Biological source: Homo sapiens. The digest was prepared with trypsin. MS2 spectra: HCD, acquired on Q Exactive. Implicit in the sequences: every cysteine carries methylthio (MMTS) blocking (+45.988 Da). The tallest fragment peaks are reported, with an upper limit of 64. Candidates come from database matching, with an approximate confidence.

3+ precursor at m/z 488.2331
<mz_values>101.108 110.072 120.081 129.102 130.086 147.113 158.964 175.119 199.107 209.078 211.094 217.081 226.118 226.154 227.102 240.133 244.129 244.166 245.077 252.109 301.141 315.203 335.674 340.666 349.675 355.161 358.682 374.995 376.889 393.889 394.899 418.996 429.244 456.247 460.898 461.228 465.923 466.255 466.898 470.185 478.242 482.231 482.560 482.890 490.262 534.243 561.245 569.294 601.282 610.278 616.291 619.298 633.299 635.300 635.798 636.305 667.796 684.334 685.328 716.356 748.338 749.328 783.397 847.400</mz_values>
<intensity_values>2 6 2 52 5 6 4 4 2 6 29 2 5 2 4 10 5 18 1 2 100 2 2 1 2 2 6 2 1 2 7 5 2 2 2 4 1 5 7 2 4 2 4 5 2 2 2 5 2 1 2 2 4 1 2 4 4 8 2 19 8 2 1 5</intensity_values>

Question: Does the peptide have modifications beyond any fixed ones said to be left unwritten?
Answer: Reportable modification: yes; deamidation on N4 and oxidation on M9.

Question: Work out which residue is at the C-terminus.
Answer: Lysine, written K.

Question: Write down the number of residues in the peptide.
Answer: It contains 13 residues.

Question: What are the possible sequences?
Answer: KDEN(+0.98)KVDGM(+15.99)NAPK (98%)

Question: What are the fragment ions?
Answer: 129.102 is y1-H2O; 244.166 is y2; 684.334 is y7-CH4SO; 748.338 is y7; 466.898 is precursor-CH4SO+++; 147.113 is y1; 482.890 is precursor-NH3+++ isotope; 130.086 is y1-NH3; 244.129 is b2; 226.118 is b2-H2O; 847.400 is y8; 667.796 is y12++; 633.299 is y6; 227.102 is b2-NH3; 482.560 is precursor-NH3+++; 601.282 is y11-H2O++; 226.154 is y2-H2O; 355.161 is b3-H2O; 315.203 is y3; 635.798 is y12-CH4SO++; 616.291 is b5; 101.108 is a1; 429.244 is y4; 482.231 is precursor-H2O+++; 349.675 is b6-NH3++; 470.185 is b4-H2O; 783.397 is y8-CH4SO

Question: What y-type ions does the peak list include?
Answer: y1, y2, y3, y4, y6, y7, y8 and y12.

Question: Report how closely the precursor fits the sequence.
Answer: The m/z should be 488.2329 in theory, so the error is +0.3 ppm.

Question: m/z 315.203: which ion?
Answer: m/z 315.203 represents y3, namely the last 3 residues (APK), charge 1+.

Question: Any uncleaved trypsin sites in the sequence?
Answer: Missed sites: 2, after K1 and K5.